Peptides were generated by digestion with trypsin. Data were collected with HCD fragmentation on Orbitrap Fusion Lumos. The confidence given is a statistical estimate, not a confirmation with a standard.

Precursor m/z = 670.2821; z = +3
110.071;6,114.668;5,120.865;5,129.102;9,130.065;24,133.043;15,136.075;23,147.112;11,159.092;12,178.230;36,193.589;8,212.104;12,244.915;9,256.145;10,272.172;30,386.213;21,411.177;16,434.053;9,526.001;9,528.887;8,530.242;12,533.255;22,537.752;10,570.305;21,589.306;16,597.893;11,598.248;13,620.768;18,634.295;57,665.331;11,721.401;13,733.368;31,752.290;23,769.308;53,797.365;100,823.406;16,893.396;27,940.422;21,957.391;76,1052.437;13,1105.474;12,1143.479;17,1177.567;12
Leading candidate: NPDGDVNGPWC[Carbamidomethyl]YTM[Oxidation]NPR (confidence 0.99)
Elemental formula: C84H121N25O29S2
Monoisotopic mass: 2007.8203 Da
Error: +2.1 ppm
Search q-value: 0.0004
Measured neutral mass: 2007.824 Da
Residues the ladder does not order: N1-P2, D3-V6, N7-G8, P16-R17
Ion assignments: C(cam) immonium at 133.04; Y immonium at 136.08; W immonium at 159.09; b_2 at 212.10; y_2 at 272.17; y_3 at 386.21; y_4 at 533.26; b_6 at 598.25; y_9 2+ at 620.77; y_5 at 634.30; y_6-CH4SO at 733.37; b_8-NH3 at 752.29; b_8 at 769.31; y_6 at 797.37; y_7-CH4SO at 893.40; y_7 at 957.39; b_10 at 1052.44; y_8 at 1143.48